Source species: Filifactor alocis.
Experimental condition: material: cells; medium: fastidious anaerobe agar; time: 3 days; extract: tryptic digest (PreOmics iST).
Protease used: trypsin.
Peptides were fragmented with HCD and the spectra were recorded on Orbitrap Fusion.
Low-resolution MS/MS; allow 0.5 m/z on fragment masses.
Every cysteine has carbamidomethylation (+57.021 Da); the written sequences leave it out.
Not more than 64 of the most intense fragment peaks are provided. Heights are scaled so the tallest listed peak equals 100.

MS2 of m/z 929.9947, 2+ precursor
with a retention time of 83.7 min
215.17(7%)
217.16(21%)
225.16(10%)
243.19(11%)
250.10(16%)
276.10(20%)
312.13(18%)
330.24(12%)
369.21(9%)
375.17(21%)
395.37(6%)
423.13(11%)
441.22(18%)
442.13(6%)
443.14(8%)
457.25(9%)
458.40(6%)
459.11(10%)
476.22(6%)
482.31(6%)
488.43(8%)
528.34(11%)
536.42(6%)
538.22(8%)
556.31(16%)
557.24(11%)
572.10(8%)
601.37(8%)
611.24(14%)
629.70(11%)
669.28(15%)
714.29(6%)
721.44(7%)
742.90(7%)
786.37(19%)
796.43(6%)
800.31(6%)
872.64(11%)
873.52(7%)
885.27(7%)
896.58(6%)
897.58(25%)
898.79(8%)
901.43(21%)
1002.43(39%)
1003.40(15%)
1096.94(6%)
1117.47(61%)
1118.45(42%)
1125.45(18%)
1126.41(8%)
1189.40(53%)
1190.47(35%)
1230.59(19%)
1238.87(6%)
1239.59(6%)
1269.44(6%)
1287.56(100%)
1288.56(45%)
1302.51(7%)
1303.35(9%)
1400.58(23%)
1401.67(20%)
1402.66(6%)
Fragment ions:
276.10 → y2 +TR
375.17 → y3 +V
488.43 → y4 +I
601.37 → y5 +L
786.37 → y7 +GQ
901.43 → y8 +D
1002.43 → y9 +T
1117.47 → y10 +D
1230.59 → y11 +I
1287.56 → y12 +G
1400.58 → y13 +I
243.19 → b2 +EL
330.24 → b3 +S
459.11 → b4 +E
572.10 → b5 +I
1269.44 → y12-H2O
225.16 → b2-H2O
312.13 → b3-H2O
441.22 → b4-H2O
611.24 → b6-H2O
215.17 → a2
714.29 → a7
442.13 → b4-H2O isotope
1003.40 → y9 isotope
1118.45 → y10 isotope
1288.56 → y12 isotope
1401.67 → y13 isotope
Peptide: ELSEIGIDTDGQLIVTR, probability 0.99
Elemental formula: C79H135N21O30
Calculated monoisotopic mass: 1857.9684 Da
Mass error: +3.5 ppm
Backbone bonds with an ion: 13 of 16
Organism: Filifactor alocis
Order taken from the database: E1-L2, G11-Q12, T16-R17